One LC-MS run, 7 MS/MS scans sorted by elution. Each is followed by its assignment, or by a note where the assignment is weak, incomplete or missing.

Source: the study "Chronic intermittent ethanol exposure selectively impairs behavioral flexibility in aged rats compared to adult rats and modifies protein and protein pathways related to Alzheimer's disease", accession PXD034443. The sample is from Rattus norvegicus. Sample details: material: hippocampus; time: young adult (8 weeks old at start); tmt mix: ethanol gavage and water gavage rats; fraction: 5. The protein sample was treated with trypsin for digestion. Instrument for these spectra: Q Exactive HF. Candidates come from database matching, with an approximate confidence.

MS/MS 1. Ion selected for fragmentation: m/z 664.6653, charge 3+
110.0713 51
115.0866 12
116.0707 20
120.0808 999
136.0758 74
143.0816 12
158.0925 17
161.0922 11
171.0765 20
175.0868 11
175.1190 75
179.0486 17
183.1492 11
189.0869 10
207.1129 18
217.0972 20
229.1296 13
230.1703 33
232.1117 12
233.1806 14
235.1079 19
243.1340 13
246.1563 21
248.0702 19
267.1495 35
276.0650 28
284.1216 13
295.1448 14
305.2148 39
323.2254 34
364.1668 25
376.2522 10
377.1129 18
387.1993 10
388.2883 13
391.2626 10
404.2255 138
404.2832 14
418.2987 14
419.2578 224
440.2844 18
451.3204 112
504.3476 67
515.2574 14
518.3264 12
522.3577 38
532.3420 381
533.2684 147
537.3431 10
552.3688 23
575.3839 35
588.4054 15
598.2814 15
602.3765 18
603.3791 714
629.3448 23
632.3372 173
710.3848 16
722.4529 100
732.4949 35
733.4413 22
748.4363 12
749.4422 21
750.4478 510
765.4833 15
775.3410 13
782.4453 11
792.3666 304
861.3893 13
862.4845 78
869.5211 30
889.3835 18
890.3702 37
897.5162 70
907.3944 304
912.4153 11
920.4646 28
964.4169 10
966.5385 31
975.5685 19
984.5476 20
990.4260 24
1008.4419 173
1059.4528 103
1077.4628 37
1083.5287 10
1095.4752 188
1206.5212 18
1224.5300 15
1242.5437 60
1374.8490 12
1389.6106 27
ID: [+304.2071]-NIAFFSTN[+0.9840]C[+57.0215]VEGTAR
ID confidence: 0.99
Not ruled out: none close
Intensity explained: 82%
Bond coverage: 13 of 14
Observed mass: 1990.974 Da
Interpreted peaks: Imm-F = 120.0808; b(3)+ = 603.3791; b(4)+ = 750.4478; b(2)+ = 532.3420; y(7)+ = 792.3666; y(8)+ = 907.3944; b(1)+ = 419.2578; y(10)+ = 1095.4752; y(6)+ = 632.3372; y(9)+ = 1008.4419; y(5)+ = 533.2684; y(4)+ = 404.2255; a(4)+ = 722.4529; y(1)+ = 175.1190; b(5)+ = 897.5162; a(2)+ = 504.3476; y(11)+ = 1242.5437; intact tag = 305.2148; y(10)-H2O+ = 1077.4628; y(8)-NH3+ = 890.3702; a(3)+ = 575.3839; int. FF-CO = 267.1495; b(6)-H2O+ = 966.5385; a(5)+ = 869.5211; int. N[+0.9840]C[+57.0215] = 276.0650; y(12)+ = 1389.6106; y(9)-H2O+ = 990.4260; y(2)+ = 246.1563; int. FS-H2O = 217.0972; int. ST-H2O = 171.0765; b(6)+ = 984.5476; int. FS = 235.1079; int. N[+0.9840]C[+57.0215]-CO = 248.0702; int. FS-CO = 207.1129; int. TN[+0.9840]C[+57.0215] = 377.1129; y(8)-H2O+ = 889.3835; y(1)-NH3+ = 158.0925; y(11)-H2O+ = 1224.5300; int. FF = 295.1448; y(5)-H2O+ = 515.2574; y(7)-NH3+ = 775.3410; y(2)-NH3+ = 229.1296; int. ST-CO = 161.0922; a(1)+ = 391.2626; y(4)-NH3+ = 387.1993; int. ST = 189.0869

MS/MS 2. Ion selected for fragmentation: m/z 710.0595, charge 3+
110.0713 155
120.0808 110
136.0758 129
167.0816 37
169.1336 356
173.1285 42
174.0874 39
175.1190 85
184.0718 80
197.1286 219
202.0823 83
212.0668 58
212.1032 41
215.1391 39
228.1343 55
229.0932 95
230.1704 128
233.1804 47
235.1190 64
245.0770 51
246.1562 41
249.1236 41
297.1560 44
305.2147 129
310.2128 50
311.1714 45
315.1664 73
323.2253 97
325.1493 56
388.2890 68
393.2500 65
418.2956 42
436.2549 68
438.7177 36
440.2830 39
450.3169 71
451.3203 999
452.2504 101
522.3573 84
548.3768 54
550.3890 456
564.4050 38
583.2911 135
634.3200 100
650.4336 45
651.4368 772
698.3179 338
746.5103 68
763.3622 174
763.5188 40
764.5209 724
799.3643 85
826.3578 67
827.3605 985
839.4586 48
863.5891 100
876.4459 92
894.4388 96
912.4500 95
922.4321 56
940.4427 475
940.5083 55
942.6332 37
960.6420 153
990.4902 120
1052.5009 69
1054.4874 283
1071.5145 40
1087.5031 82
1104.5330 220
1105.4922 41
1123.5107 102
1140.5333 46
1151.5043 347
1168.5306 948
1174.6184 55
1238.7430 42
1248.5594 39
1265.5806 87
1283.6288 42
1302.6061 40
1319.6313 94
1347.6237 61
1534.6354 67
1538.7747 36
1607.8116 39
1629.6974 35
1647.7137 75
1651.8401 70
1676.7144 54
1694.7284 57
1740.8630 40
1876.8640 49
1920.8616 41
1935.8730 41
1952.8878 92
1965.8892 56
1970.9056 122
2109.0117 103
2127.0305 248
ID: [+304.2071]-MM[+15.9949]DEINNPVLTVK[+304.2071]
ID confidence: 0.65
Not ruled out: [+304.2071]-M[+15.9949]MDEINNPVLTVK[+304.2071] - 0.35
Observed mass: 2127.157 Da
Interpreted peaks for the first candidate: y(1)+ = 451.3203; b(4)+ = 827.3605; b(7)+ = 1168.5306; y(3)+ = 651.4368; y(4)+ = 764.5209; b(5)+ = 940.4427; y(2)+ = 550.3890; int. PV-CO = 169.1336; b(7)-NH3+ = 1151.5043; b(3)+ = 698.3179; b(6)+ = 1054.4874; b(7)-CH4SO+ = 1104.5330; int. PV = 197.1286; b(4)-CH4SO+ = 763.3622; y(6)+ = 960.6420; b(2)+ = 583.2911; intact tag = 305.2147; b(6)-CH4SO+ = 990.4902; y(5)+ = 863.5891; b(3)-CH4SO+ = 634.3200; a(5)+ = 912.4500; int. NN = 229.0932; b(5)-CH4SO+ = 876.4459; b(8)+ = 1265.5806; a(4)+ = 799.3643; b(1)+ = 436.2549; y(4)-H2O+ = 746.5103; b(9)-NH3+ = 1347.6237; b(5)-H2O+ = 922.4321; int. IN = 228.1343; int. DE = 245.0770; int. PVL = 310.2128; a(7)+ = 1140.5333; int. NPV = 311.1714; int. NP = 212.1032; int. LT = 215.1391; b(8)-NH3+ = 1248.5594; y(6)-H2O+ = 942.6332

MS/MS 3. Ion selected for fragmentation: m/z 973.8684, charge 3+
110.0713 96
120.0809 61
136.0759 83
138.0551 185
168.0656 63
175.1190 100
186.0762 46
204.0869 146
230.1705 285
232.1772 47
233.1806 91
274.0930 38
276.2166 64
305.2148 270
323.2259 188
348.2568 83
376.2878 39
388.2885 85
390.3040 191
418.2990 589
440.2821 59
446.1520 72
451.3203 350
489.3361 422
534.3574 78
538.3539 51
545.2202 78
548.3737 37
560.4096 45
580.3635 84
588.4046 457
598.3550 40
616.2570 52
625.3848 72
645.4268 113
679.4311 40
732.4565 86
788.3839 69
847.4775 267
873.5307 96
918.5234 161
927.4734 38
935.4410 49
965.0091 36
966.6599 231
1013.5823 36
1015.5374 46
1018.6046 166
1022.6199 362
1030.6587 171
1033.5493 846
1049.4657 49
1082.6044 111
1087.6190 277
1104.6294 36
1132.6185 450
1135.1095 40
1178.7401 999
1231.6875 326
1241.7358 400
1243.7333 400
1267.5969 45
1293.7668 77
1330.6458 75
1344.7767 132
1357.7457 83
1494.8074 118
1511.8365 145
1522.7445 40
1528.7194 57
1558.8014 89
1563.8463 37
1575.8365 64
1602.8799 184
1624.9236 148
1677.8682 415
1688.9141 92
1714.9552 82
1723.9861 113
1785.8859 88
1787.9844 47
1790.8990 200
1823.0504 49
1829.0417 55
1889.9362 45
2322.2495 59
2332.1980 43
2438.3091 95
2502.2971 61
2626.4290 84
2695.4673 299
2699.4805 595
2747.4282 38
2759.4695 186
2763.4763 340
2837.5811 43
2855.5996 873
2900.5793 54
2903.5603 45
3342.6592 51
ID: [+304.2071]-IAVGSDADVVIW[+31.9898]DPDK[+304.2071]M[+15.9949]K[+304.2071]
ID confidence: 0.90
Not ruled out: none close
Intensity explained: 49%
Bond coverage: 15 of 17
Observed mass: 2918.583 Da
Interpreted peaks: y(5)-CH4SO+ = 1178.7401; b(8)+ = 1033.5493; b(1)+ = 418.2990; b(3)+ = 588.4046; b(9)+ = 1132.6185; b(2)+ = 489.3361; b(13)+ = 1677.8682; y(1)+ = 451.3203; b(10)+ = 1231.6875; intact tag = 305.2148; b(6)+ = 847.4775; y(3)-CH4SO+ = 966.6599; a(1)+ = 390.3040; y(3)+ = 1030.6587; b(7)+ = 918.5234; y(8)-CH4SO+ = 1624.9236; y(7)-CH4SO+ = 1511.8365; b(11)+ = 1344.7767; b(4)+ = 645.4268; y(9)-CH4SO+ = 1723.9861; y(17)-CH4SO+ = 2438.3091; y(8)+ = 1688.9141; y(7)-NH3+ = 1558.8014; b(5)+ = 732.4565; y(2)-CH4SO+ = 534.3574; y(6)-CH4SO+ = 1293.7668; y(7)+ = 1575.8365; y(17)+ = 2502.2971; b(16)+ = 2322.2495; y(10)-CH4SO+ = 1823.0504; y(9)+ = 1787.9844; b(8)-H2O+ = 1015.5374; a(3)+ = 560.4096; b(15)+ = 1889.9362; y(15)+ = 2332.1980; y(2)+ = 598.3550; a(9)+ = 1104.6294

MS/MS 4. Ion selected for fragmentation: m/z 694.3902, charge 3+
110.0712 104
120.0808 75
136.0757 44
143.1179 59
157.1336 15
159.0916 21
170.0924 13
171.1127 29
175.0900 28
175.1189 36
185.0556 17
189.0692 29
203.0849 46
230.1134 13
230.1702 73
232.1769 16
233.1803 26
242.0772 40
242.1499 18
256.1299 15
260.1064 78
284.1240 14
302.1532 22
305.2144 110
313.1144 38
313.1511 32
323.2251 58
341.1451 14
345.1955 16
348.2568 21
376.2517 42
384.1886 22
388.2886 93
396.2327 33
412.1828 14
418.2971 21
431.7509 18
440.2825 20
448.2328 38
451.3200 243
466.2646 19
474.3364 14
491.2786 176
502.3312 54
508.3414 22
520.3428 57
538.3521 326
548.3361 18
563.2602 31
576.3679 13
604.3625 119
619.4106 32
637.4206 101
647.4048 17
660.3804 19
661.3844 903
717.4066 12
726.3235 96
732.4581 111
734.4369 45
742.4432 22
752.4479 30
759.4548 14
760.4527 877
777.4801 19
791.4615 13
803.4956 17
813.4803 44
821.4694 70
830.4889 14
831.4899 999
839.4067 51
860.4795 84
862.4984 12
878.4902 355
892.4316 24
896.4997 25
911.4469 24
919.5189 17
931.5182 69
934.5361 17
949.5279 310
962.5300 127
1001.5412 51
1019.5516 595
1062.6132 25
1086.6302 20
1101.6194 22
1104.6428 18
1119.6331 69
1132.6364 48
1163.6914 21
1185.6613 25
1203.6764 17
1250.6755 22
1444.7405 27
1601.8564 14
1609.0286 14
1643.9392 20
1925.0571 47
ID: [+304.2071]-ADIGVAMGIAGS[-18.0106]DVSK[+304.2071]
ID confidence: 0.45
Not ruled out: [+304.2071]-ADIGVAMGIAGSD[-18.0106]VSK[+304.2071] - 0.40
Observed mass: 2080.149 Da
Interpreted peaks for the first candidate: b(6)+ = 831.4899; b(4)+ = 661.3844; b(5)+ = 760.4527; b(8)+ = 1019.5516; y(6)+ = 878.4902; y(2)+ = 538.3521; y(7)+ = 949.5279; y(1)+ = 451.3200; b(2)+ = 491.2786; b(7)+ = 962.5300; b(3)+ = 604.3625; a(5)+ = 732.4581; intact tag = 305.2144; y(3)+ = 637.4206; y(6)-H2O+ = 860.4795; int. AMG = 260.1064; y(5)+ = 821.4694; y(7)-H2O+ = 931.5182; y(9)+ = 1119.6331; int. IG-CO = 143.1179; y(2)-H2O+ = 520.3428; b(8)-H2O+ = 1001.5412; b(9)+ = 1132.6364; int. AM = 203.0849; y(4)-H2O+ = 734.4369; b(6)-H2O+ = 813.4803; b(1)+ = 376.2517; int. GS[-18.0106]D = 242.0772; int. AGS[-18.0106]D = 313.1144; y(3)-H2O+ = 619.4106; y(4)+ = 752.4479; int. MG = 189.0692; int. IG = 171.1127; int. AM-CO = 175.0900; b(13)+ = 1444.7405; y(8)+ = 1062.6132; b(10)-H2O+ = 1185.6613; int. VAM = 302.1532; y(9)-H2O+ = 1101.6194; b(5)-H2O+ = 742.4432; y(10)+ = 1250.6755; a(1)+ = 348.2568; y(7)-H2O++ = 466.2646; int. GIA = 242.1499; a(9)+ = 1104.6428; a(6)+ = 803.4956; b(10)+ = 1203.6764; a(7)+ = 934.5361; int. S[-18.0106]D = 185.0556; int. S[-18.0106]DV = 284.1240; int. GS[-18.0106]DV = 341.1451; a(3)+ = 576.3679

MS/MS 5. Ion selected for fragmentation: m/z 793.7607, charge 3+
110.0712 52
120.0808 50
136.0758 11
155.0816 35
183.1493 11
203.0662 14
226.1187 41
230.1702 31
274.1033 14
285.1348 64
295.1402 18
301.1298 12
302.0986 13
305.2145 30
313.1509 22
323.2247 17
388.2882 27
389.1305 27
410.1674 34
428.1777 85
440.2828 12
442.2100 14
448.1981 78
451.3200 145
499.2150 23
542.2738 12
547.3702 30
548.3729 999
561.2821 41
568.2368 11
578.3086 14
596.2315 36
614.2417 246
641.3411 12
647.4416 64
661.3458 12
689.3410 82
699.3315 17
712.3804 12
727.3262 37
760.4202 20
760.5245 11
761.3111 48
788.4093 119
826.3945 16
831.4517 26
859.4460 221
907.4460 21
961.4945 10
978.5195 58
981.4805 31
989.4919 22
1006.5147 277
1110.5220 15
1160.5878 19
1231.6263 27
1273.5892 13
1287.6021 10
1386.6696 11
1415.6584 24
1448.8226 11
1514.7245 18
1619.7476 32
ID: FHYLQVAFPGASDADLVPK[+304.2071]
ID confidence: 0.99
Not ruled out: none close
Intensity explained: 77%
Bond coverage: 13 of 18
Observed mass: 2378.260 Da
Interpreted peaks: y(2)+ = 548.3729; b(8)+ = 1006.5147; b(7)+ = 859.4460; y(1)+ = 451.3200; b(6)+ = 788.4093; int. PGASD = 428.1777; b(5)+ = 689.3410; b(3)+ = 448.1981; y(3)+ = 647.4416; b(2)+ = 285.1348; a(8)+ = 978.5195; Imm-H = 110.0712; Imm-F = 120.0808; b(4)+ = 561.2821; int. PGA = 226.1187; int. PG = 155.0816; b(15)+ = 1619.7476; intact tag = 305.2145; b(11)+ = 1231.6263; int. SDAD = 389.1305; a(7)+ = 831.4517; int. PGASDA = 499.2150; int. PGAS = 313.1509; b(8)-NH3+ = 989.4919; b(17)-H2O++ = 907.4460; b(10)+ = 1160.5878; int. SD = 203.0662; int. ASD = 274.1033; int. DAD = 302.0986; int. HY = 301.1298; a(5)+ = 661.3458; int. HYLQ = 542.2738; Imm-Y = 136.0758; y(4)+ = 760.5245

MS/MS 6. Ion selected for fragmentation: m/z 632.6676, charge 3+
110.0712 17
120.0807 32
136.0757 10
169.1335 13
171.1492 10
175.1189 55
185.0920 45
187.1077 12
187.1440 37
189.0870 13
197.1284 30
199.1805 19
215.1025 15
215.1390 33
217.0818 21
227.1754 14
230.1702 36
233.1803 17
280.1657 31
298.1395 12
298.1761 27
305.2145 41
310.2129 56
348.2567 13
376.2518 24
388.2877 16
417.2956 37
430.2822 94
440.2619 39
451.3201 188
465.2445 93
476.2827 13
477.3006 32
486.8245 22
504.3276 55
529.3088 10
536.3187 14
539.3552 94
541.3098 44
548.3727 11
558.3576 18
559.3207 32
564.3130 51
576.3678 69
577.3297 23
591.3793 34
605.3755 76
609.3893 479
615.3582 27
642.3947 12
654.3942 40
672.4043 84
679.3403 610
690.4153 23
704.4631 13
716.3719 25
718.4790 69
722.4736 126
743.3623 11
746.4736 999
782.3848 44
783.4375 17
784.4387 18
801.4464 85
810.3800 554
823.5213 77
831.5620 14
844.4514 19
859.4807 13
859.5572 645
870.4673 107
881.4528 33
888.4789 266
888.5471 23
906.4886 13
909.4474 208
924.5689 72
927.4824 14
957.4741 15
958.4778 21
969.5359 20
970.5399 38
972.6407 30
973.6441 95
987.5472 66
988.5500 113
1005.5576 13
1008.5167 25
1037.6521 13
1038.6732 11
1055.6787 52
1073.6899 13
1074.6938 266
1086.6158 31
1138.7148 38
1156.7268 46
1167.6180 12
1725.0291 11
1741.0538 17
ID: no peptide assigned
Observed mass: 1894.981 Da

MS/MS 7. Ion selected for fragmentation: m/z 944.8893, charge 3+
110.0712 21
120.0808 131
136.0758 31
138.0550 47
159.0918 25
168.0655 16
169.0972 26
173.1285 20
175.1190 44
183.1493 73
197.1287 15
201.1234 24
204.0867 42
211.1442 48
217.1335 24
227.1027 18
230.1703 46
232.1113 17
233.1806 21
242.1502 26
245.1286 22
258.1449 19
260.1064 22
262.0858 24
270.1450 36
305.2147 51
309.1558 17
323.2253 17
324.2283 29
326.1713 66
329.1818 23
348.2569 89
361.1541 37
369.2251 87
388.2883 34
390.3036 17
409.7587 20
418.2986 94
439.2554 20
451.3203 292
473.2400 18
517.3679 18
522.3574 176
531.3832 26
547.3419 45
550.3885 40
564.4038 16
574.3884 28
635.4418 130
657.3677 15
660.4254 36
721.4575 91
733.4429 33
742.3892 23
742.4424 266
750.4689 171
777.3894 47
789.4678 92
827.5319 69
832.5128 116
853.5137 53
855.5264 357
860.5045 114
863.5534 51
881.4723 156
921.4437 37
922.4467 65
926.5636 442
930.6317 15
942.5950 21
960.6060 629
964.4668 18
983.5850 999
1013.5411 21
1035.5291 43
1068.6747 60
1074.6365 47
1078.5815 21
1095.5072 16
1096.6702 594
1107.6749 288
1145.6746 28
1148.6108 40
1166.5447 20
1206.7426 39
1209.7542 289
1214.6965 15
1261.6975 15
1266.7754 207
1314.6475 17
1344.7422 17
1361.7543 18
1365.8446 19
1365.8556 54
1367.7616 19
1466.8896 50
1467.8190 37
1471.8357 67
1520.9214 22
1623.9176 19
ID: [+304.2071]-LIN[-17.0265]GGIAGLIGVTC[+57.0215]VFPIDLAK[+304.2071]
ID confidence: 0.70
Not ruled out: anything else - 0.30
Observed mass: 2831.646 Da
Interpreted peaks: b(8)+ = 983.5850; y(6)+ = 960.6060; b(9)+ = 1096.6702; b(7)+ = 926.5636; b(6)+ = 855.5264; y(1)+ = 451.3203; b(10)+ = 1209.7542; y(7)+ = 1107.6749; b(5)+ = 742.4424; b(11)+ = 1266.7754; y(2)+ = 522.3574; y(4)+ = 750.4689; Imm-F = 120.0808; y(3)+ = 635.4418; b(1)+ = 418.2986; int. PI-CO = 183.1493; a(6)+ = 827.5319; int. PID = 326.1713; a(9)+ = 1068.6747; intact tag = 305.2147; y(5)+ = 863.5534; b(13)+ = 1466.8896; int. PI = 211.1442; y(8)+ = 1206.7426; y(10)+ = 1467.8190; int. VTC[+57.0215] = 361.1541; y(4)-NH3+ = 733.4429; b(2)+ = 531.3832; int. GIA = 242.1502; int. TC[+57.0215] = 262.0858; int. FP-CO = 217.1335; int. VT = 201.1234; int. FP = 245.1286; int. C[+57.0215]V = 260.1064; y(6)-H2O+ = 942.5950; int. VT-CO = 173.1285; int. PIDL = 439.2554; int. GVT = 258.1449; y(12)+ = 1623.9176; b(12)+ = 1365.8446; int. FPID = 473.2400; a(1)+ = 390.3036; int. C[+57.0215]V-CO = 232.1113